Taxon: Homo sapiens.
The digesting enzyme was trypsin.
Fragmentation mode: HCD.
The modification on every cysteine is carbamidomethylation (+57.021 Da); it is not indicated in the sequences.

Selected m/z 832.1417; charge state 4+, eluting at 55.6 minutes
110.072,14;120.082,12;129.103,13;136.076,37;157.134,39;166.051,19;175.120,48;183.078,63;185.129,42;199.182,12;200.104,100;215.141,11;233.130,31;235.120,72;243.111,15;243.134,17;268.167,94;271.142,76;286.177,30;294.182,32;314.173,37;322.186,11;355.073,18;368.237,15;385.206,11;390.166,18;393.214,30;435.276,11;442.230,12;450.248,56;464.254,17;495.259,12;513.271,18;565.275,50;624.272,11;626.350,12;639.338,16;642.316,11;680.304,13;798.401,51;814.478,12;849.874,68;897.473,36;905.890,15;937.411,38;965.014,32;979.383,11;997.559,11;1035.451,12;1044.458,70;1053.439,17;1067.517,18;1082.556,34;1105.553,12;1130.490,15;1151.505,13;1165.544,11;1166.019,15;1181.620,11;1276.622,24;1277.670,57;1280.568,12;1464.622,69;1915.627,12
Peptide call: AQALEIGDVVAGNPYEPHPSEVDQEDDQFR
Conf.: very strong
Alternative assignments: none
Mods: none
Monoisotopic mass: 3324.5171 Da
Bond coverage: 16 of 29
Protein: Calpain-8 (CAPN8, A6NHC0)
Taxon: Homo sapiens
Observed mass: 3324.538 Da
Residues the ladder does not order: A1-Q2, L4-E5, G7-D8, V10-N13, P14-E16, P17-H18, P19-E21, V22-D23, Q24-E25
Fragment annotation:
  110.072 immonium H
  120.082 immonium F
  136.076 immonium Y
  157.134 internal-AL-CO
  175.120 y1
  183.078 b2-NH3
  185.129 internal-AL
  200.104 b2
  215.141 internal-LE-CO
  235.120 internal-PH
  243.111 internal-AGN
  243.134 internal-LE
  271.142 b3
  314.173 internal-ALE
  322.186 y2
  390.166 internal-PYE
  442.230 internal-QALE
  450.248 y3
  495.259 b5-H2O
  513.271 b5
  565.275 y4
  626.350 b6
  680.304 y5
  798.401 b8
  849.874 y14++
  897.473 b9
  905.890 y15-NH3++
  937.411 y7
  1035.451 y17-H2O++
  1044.458 y17++
  1151.505 y9
  1464.622 y12